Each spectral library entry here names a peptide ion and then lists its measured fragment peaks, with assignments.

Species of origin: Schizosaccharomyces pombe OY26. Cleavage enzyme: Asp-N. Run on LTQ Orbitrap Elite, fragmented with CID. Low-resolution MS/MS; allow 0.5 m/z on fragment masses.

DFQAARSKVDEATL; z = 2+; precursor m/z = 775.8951
- 235.18 167 = a2+
- 391.16 125 = b3+
- 520.00 156
- 560.02 225
- 593.39 157
- 594.32 229
- 602.14 127
- 630.50 136
- 636.79 162
- 643.81 129
- 644.78 145
- 660.17 238
- 687.91 432
- 689.30 385 = b6+
- 690.36 150 = b6+ iso1
- 692.76 266
- 693.44 506
- 694.30 141
- 696.60 206
- 701.85 551
- 706.60 176
- 709.57 499
- 710.62 561 = b13++
- 712.33 136
- 713.90 428
- 717.52 270
- 718.92 999
- 723.16 154
- 726.37 257
- 729.42 203
- 730.21 151
- 731.47 125
- 733.21 410
- 734.93 177
- 737.04 278
- 740.25 302
- 741.53 141
- 742.69 216
- 744.48 168
- 745.32 211
- 748.69 327
- 749.63 196
- 793.32 258
- 808.96 176
- 818.96 128
- 824.68 865
- 825.35 575
- 826.38 148
- 857.41 225
- 858.49 184
- 887.55 134
- 901.82 148
- 904.49 338 = b8+
- 905.45 195 = b8+ iso1
- 928.46 270
- 958.60 169
- 985.60 154 = b9-H2O+
- 1003.54 485 = b9+
- 1004.55 179 = b9+ iso1
- 1011.45 129
- 1029.53 143
- 1118.55 461 = b10+
- 1119.61 155 = b10+ iso1
- 1160.80 142 = y11+
Confidence: 99%